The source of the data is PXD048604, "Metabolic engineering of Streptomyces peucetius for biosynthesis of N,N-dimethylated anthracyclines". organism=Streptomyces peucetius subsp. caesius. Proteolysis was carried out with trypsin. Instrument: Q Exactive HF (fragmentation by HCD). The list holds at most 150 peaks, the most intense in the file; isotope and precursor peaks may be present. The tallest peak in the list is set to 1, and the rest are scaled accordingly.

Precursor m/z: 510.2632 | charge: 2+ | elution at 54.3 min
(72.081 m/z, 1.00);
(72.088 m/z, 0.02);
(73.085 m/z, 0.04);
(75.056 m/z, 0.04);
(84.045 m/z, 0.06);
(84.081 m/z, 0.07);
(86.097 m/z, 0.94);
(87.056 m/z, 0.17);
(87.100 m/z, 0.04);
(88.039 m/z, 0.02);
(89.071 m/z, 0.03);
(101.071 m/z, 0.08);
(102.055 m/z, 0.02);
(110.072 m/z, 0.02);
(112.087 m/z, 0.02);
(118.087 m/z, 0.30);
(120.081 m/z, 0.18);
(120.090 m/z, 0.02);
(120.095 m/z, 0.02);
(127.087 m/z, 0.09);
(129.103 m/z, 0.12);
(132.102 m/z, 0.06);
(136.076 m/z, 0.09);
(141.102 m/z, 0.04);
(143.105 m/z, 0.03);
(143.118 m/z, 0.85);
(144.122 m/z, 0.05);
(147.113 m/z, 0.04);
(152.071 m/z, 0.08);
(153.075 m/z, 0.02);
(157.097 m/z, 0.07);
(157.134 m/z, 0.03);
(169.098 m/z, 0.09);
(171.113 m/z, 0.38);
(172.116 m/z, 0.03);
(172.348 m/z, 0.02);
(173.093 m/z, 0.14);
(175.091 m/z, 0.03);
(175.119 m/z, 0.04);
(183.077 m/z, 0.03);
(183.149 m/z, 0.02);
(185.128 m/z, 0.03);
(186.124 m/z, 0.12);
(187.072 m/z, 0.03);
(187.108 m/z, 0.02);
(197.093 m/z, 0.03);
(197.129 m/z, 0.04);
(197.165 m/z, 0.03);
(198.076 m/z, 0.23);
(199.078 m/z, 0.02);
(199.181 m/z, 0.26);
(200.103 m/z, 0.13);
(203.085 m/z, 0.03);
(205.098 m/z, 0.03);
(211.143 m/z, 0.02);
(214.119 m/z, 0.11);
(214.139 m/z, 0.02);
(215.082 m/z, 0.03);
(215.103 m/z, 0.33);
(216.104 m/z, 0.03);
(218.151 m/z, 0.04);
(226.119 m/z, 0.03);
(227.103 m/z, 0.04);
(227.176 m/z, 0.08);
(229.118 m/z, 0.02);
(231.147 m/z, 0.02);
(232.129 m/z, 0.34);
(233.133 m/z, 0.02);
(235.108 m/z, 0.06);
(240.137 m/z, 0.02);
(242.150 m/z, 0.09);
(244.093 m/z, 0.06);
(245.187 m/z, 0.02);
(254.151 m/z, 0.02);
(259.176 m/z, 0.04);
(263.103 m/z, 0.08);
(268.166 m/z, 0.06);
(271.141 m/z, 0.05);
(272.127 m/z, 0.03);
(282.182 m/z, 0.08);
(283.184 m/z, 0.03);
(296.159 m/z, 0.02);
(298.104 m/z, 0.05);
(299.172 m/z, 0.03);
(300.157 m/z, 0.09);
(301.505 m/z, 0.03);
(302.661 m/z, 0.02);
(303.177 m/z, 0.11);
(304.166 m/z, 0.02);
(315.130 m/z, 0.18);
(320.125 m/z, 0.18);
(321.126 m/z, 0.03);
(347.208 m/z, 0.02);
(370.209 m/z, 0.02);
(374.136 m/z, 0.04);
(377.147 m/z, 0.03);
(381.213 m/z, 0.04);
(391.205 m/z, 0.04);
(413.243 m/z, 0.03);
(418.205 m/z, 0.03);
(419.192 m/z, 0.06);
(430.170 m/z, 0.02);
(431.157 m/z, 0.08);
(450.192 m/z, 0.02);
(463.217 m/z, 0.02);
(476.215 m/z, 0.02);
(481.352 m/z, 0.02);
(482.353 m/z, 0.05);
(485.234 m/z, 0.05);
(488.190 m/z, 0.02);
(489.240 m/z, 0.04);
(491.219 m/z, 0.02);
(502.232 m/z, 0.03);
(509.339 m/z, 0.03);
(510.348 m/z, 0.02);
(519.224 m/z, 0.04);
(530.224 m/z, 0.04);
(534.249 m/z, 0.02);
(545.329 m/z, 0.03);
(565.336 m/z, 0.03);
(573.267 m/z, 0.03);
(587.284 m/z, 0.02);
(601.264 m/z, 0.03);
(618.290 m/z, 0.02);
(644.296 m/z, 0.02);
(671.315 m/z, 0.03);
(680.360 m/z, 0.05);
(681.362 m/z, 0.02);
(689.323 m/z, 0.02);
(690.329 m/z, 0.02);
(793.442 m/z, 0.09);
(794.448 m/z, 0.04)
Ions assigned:
  72.081 imm. V
  86.097 imm. L/I
  143.118 a2
  171.113 b2
  232.129 y2
  215.103 y2-NH3
  118.087 y1
  120.081 imm. F
  315.130 int. AQD
  320.125 int. DFG
  87.056 imm. N
  200.103 int. AQ
  129.103 int. GV-CO
  214.119 y2-H2O
  242.150 b3
  101.071 imm. Q
  263.103 int. DF
  157.097 int. GV
  84.045 imm. Q-NH3
  235.108 int. DF-CO
  244.093 int. QD
  419.192 int. DFGV
  144.122 a2+i
  271.141 int. GVN
  485.234 b5
  73.085 imm. V+i
  87.100 imm. L/I+i
  216.104 y2-NH3+i
  671.315 b7-H2O
  172.116 b2+i
  205.098 int. FG
  321.126 int. DFG+i
  185.128 int. IA
  157.134 int. IA-CO
  233.133 y2+i
  370.209 b4
  304.166 int. FGV
  689.323 b7
  88.039 imm. D
Candidate: GIAQDFGVNV
Certainty: very strong
Formula: C45H70N12O15
Calculated mass: 1018.5084 Da
Share of listed intensity explained: 62%
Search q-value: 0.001
From protein: TerD family protein (OGH68_10700, A0ABY6I829)
Neutral mass: 1018.512 Da
Stretches of unproven order: G1-I2, F6-G7